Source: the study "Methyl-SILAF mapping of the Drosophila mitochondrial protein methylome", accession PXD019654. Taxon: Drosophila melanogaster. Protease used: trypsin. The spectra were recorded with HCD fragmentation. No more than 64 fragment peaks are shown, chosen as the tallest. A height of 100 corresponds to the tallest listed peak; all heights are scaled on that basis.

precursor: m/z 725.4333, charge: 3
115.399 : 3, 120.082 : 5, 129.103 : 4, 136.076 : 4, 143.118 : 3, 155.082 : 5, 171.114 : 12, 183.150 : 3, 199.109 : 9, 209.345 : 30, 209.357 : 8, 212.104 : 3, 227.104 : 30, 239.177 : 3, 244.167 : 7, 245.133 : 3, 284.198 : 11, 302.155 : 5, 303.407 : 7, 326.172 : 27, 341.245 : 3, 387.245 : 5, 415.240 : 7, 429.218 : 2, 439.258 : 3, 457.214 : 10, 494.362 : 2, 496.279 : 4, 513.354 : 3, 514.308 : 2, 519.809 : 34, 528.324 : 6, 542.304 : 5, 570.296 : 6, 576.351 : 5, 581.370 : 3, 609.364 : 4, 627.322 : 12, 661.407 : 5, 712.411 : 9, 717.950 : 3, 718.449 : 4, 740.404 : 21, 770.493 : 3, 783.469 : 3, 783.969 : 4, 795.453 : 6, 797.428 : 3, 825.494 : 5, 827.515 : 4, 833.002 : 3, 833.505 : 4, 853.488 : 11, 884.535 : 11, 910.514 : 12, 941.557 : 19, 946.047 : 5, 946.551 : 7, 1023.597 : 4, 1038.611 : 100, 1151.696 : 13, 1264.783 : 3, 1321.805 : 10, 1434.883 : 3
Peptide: LGLPEVMLGLLPGGGGTVRLPK
How sure: high
PTMs: none; Molecular formula: C99H172N26O26S; Precursor error: +5.7 ppm; Share of listed intensity explained: 82%; Bonds covered: 15 of 21; Observed mass: 2173.278 Da
Ions assigned:
129.103 y(1)-H2O
143.118 a(2)
155.082 internal-PG
171.114 b(2)
199.109 internal-PE-CO
212.104 internal-PGG
227.104 internal-PE
244.167 y(2)
245.133 internal-ML
284.198 b(3)
302.155 internal-MLG
326.172 internal-PEV
415.240 internal-MLGL
439.258 internal-LPEV
457.214 internal-PEVM
513.354 y(4)
519.809 y(11)++
570.296 internal-PEVML
576.351 y(12)++
581.370 a(6)
609.364 b(6)
627.322 internal-PEVMLG
661.407 y(14)++
712.411 a(7)
717.950 y(15)++
718.449 y(15)++ isotope
740.404 b(7)
770.493 y(7)
783.469 y(16)++
783.969 y(16)++ isotope
825.494 a(8)
827.515 y(8)
833.002 y(17)++
833.505 y(17)++ isotope
853.488 b(8)
884.535 y(9)
910.514 b(9)
941.557 y(10)
946.047 y(19)++
946.551 y(19)++ isotope
1023.597 b(10)
1038.611 y(11)
1151.696 y(12)
1264.783 y(13)
1321.805 y(14)
1434.883 y(15)